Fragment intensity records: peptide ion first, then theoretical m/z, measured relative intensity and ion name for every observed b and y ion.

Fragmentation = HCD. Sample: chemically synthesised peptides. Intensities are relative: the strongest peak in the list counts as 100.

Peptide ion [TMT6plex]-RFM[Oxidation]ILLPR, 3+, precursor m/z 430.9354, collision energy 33
BEGIN PEAKS
136.589 -- 2 "y_2++"
175.119 -- 47 "y_1+"
193.132 -- 3 "y_3++"
193.639 -- 28 "b_1++"
249.674 -- 3 "y_4++"
267.173 -- 9 "b_2++"
272.172 -- 61 "y_2+"
306.216 -- 1 "y_5++"
340.691 -- 11 "b_3++"
385.256 -- 73 "y_3+"
397.233 -- 17 "b_4++"
453.775 -- 54 "b_5++"
498.340 -- 100 "y_4+"
510.317 -- 47 "b_6++"
533.340 -- 2 "b_2+"
558.844 -- 2 "b_7++"
611.424 -- 24 "y_5+"
906.543 -- 3 "b_5+"
END PEAKS

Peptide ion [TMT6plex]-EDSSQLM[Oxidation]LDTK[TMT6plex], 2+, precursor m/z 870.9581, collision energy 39
BEGIN PEAKS
359.213 -- 23 "b_1+"
376.276 -- 32 "y_1+"
474.240 -- 58 "b_2+"
477.323 -- 100 "y_2+"
561.272 -- 14 "b_3+"
592.350 -- 17 "y_3+"
648.304 -- 17 "b_4+"
705.434 -- 14 "y_4+"
776.362 -- 41 "b_5+"
889.446 -- 24 "b_6+"
1036.482 -- 2 "b_7+"
END PEAKS

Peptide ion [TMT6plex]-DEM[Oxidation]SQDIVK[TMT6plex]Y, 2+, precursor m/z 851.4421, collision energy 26
BEGIN PEAKS
345.197 -- 27 "b_1+"
474.240 -- 32 "b_2+"
539.339 -- 51 "y_2+"
621.275 -- 9 "b_3+"
638.407 -- 25 "y_3+"
708.307 -- 6 "b_4+"
751.492 -- 75 "y_4+"
760.905 -- 100 "b_9++"
836.366 -- 8 "b_5+"
866.518 -- 18 "y_5+"
951.393 -- 42 "b_6+"
994.577 -- 9 "y_6+"
1064.477 -- 15 "b_7+"
1081.609 -- 14 "y_7+"
1163.545 -- 19 "b_8+"
1228.645 -- 7 "y_8+"
1357.687 -- 8 "y_9+"
END PEAKS

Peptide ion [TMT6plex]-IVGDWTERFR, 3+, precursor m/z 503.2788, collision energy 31
BEGIN PEAKS
175.119 -- 7 "y_1+"
239.648 -- 9 "y_3++"
322.187 -- 3 "y_2+"
343.254 -- 5 "b_1+"
354.693 -- 2 "y_5++"
442.323 -- 3 "b_2+"
447.733 -- 100 "y_6++"
478.288 -- 1 "y_3+"
499.344 -- 3 "b_3+"
533.757 -- 1 "y_8++"
583.291 -- 6 "y_9++"
593.825 -- 5 "b_8++"
607.331 -- 1 "y_4+"
614.371 -- 62 "b_4+"
667.359 -- 4 "b_9++"
708.379 -- 1 "y_5+"
800.450 -- 3 "b_5+"
1030.541 -- 2 "b_7+"
END PEAKS

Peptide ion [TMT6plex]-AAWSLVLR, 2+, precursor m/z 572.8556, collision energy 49
BEGIN PEAKS
175.119 -- 100 "y_1+"
288.203 -- 13 "y_2+"
301.207 -- 43 "b_1+"
372.244 -- 49 "b_2+"
387.271 -- 6 "y_3+"
500.355 -- 4 "y_4+"
558.324 -- 32 "b_3+"
587.388 -- 5 "y_5+"
645.356 -- 63 "b_4+"
758.440 -- 16 "b_5+"
773.467 -- 3 "y_6+"
844.504 -- 5 "y_7+"
857.508 -- 2 "b_6+"
END PEAKS

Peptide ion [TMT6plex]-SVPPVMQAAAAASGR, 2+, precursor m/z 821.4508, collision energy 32
BEGIN PEAKS
175.119 -- 4 "y_1+"
317.202 -- 43 "b_1+"
319.172 -- 2 "y_3+"
390.210 -- 2 "y_4+"
416.271 -- 100 "b_2+"
461.247 -- 2 "y_5+"
513.323 -- 3 "b_3+"
532.284 -- 2 "y_6+"
565.293 -- 5 "y_12++"
603.321 -- 4 "y_7+"
613.819 -- 72 "y_13++"
674.358 -- 4 "y_8+"
709.445 -- 6 "b_5+"
802.417 -- 5 "y_9+"
840.485 -- 3 "b_6+"
933.457 -- 7 "y_10+"
968.544 -- 1 "b_7+"
1032.526 -- 2 "y_11+"
1039.581 -- 1 "b_8+"
1110.618 -- 1 "b_9+"
1129.578 -- 12 "y_12+"
1226.631 -- 74 "y_13+"
1325.699 -- 5 "y_14+"
END PEAKS

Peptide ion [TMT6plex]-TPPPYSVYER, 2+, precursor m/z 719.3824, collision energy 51
BEGIN PEAKS
175.119 -- 100 "y_1+"
304.162 -- 15 "y_2+"
331.218 -- 71 "b_1+"
428.271 -- 9 "b_2+"
467.225 -- 12 "y_3+"
566.293 -- 8 "y_4+"
653.325 -- 21 "y_5+"
785.440 -- 2 "b_5+"
816.389 -- 19 "y_6+"
872.472 -- 2 "b_6+"
913.441 -- 22 "y_7+"
1010.494 -- 7 "y_8+"
1107.547 -- 4 "y_9+"
END PEAKS

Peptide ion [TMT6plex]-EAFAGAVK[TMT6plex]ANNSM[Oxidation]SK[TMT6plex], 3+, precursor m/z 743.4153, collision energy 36
BEGIN PEAKS
359.213 -- 100 "b_1+"
376.276 -- 60 "y_1+"
430.250 -- 70 "b_2+"
463.308 -- 40 "y_2+"
577.318 -- 60 "b_3+"
616.874 -- 70 "b_8++"
648.355 -- 40 "b_4+"
652.392 -- 40 "b_9++"
697.375 -- 10 "y_4+"
705.377 -- 30 "b_5+"
709.414 -- 50 "b_10++"
766.435 -- 40 "b_11++"
776.414 -- 50 "b_6+"
809.951 -- 20 "b_12++"
826.464 -- 10 "y_12++"
875.482 -- 40 "b_7+"
935.516 -- 10 "y_14++"
END PEAKS

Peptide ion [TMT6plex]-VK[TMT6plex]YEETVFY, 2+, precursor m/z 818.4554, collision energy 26
BEGIN PEAKS
182.081 -- 2 "y_1+"
329.150 -- 11 "y_2+"
329.239 -- 2 "b_1+"
489.805 -- 5 "b_4++"
554.326 -- 12 "b_5++"
604.850 -- 49 "b_6++"
654.384 -- 100 "b_7++"
686.497 -- 1 "b_2+"
727.918 -- 67 "b_8++"
978.602 -- 1 "b_4+"
1107.645 -- 3 "b_5+"
1208.693 -- 4 "b_6+"
1307.761 -- 7 "b_7+"
END PEAKS

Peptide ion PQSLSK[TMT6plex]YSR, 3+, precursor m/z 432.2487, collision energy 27
BEGIN PEAKS
175.119 -- 4 "y_1+"
226.119 -- 14 "b_2+"
313.151 -- 3 "b_3+"
391.740 -- 2 "y_4++"
425.214 -- 1 "y_3+"
435.256 -- 9 "y_5++"
435.766 -- 4 "b_6++"
491.798 -- 10 "y_6++"
535.314 -- 100 "y_7++"
599.343 -- 54 "y_8++"
END PEAKS

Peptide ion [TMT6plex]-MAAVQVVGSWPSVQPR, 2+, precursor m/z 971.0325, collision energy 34
BEGIN PEAKS
175.119 -- 11 "y_1+"
272.172 -- 33 "y_2+"
361.211 -- 67 "b_1+"
432.248 -- 78 "b_2+"
503.285 -- 100 "b_3+"
602.353 -- 100 "b_4+"
683.383 -- 44 "y_6+"
730.412 -- 89 "b_5+"
829.480 -- 67 "b_6+"
869.463 -- 22 "y_7+"
928.549 -- 67 "b_7+"
956.495 -- 22 "y_8+"
985.570 -- 11 "b_8+"
1013.516 -- 89 "y_9+"
1072.602 -- 22 "b_9+"
1112.585 -- 56 "y_10+"
1211.653 -- 44 "y_11+"
1339.712 -- 78 "y_12+"
1438.780 -- 33 "y_13+"
1509.817 -- 22 "y_14+"
1580.854 -- 44 "y_15+"
END PEAKS

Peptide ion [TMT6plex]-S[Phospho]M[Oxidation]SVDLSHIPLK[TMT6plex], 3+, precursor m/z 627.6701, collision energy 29
BEGIN PEAKS
293.710 -- 4 "y_3++"
350.252 -- 1 "y_4++"
376.276 -- 10 "y_1+"
418.781 -- 1 "y_5++"
489.360 -- 3 "y_2+"
518.839 -- 2 "y_7++"
586.413 -- 100 "y_3+"
591.757 -- 39 "b_8++"
648.299 -- 18 "b_9++"
699.497 -- 6 "y_4+"
845.331 -- 3 "b_5+"
958.415 -- 2 "b_6+"
1045.447 -- 2 "b_7+"
END PEAKS

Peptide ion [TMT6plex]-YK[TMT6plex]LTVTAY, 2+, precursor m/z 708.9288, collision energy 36
BEGIN PEAKS
182.081 -- 13 "y_1+"
253.118 -- 7 "y_2+"
354.166 -- 1 "y_3+"
393.234 -- 10 "b_1+"
482.815 -- 100 "b_4++"
532.349 -- 61 "b_5++"
582.873 -- 71 "b_6++"
618.392 -- 23 "b_7++"
667.366 -- 4 "y_6+"
750.491 -- 9 "b_2+"
863.576 -- 9 "b_3+"
964.623 -- 14 "b_4+"
1024.624 -- 5 "y_7+"
1063.692 -- 6 "b_5+"
1164.739 -- 3 "b_6+"
END PEAKS